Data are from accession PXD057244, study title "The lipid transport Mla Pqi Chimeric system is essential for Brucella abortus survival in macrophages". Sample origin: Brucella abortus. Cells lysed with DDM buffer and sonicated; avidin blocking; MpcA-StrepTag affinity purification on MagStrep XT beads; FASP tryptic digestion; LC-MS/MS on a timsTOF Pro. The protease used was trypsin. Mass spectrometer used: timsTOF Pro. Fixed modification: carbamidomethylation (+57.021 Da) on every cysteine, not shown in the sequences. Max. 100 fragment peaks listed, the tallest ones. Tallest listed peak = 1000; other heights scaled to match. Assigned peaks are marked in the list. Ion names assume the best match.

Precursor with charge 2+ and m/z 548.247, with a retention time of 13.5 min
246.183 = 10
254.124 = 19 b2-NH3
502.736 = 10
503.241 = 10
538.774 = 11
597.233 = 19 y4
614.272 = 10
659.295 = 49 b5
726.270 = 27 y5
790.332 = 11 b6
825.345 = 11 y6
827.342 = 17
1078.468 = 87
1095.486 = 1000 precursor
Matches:
- NRVECMMR, probable
Mods: only the fixed ones
Calculated monoisotopic mass: 1094.4783 Da
Intensity explained: 88%
Bond coverage: 5 of 7
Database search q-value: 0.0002
Precursor neutral mass: 1094.479 Da
Order not fixed by the main ion series: N1-R2, M7-R8